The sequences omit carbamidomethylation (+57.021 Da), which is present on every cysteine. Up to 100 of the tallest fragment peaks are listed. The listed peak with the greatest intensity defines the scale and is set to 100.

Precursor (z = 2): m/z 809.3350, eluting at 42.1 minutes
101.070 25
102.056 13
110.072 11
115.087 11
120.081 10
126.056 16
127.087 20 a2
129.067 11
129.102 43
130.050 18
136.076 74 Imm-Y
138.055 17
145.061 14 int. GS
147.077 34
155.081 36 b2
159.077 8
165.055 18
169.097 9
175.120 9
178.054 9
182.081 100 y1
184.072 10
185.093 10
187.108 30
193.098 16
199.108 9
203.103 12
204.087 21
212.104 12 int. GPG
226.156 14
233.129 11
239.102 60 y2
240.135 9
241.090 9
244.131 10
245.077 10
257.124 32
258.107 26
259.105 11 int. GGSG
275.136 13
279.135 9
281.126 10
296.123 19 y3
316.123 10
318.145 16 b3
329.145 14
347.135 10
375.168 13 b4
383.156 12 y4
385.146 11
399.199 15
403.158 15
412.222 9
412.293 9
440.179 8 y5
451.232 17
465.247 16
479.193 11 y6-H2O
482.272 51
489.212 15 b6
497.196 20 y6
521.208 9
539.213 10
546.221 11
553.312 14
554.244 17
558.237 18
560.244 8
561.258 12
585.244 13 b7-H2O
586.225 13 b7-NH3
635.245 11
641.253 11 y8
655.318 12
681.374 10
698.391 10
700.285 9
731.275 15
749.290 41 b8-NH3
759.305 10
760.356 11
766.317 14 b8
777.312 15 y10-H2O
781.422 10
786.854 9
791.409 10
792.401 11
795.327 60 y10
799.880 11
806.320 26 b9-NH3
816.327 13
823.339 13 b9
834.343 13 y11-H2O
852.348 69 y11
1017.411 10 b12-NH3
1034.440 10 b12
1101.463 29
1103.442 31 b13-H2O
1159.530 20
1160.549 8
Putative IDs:
1. GPYGGGNYGPGGSGGSGGY (confidence 99%)
PTMs: none
Molecular formula: C69H92N20O26
Theoretical neutral mass: 1616.6492 Da
Precursor error: +3.9 ppm
Matched intensity: 44%
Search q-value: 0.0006
Protein: Heterogeneous nuclear ribonucleoproteins A2/B1 (Hnrnpa2b1, O88569)
Location: 329-347
Species: Mus musculus
Observed mass: 1616.655 Da
Order not shown by the fragments: G1-P2, N7-Y8, P10-G11

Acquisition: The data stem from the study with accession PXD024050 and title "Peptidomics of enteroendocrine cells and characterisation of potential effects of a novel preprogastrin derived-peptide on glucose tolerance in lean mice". This sample is of Mus musculus origin. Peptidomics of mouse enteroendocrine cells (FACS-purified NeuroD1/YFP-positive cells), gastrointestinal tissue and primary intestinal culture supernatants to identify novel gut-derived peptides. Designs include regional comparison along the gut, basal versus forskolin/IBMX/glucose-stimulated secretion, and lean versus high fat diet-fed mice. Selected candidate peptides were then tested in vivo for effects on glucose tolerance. Protease: none. Source instrument: Q Exactive.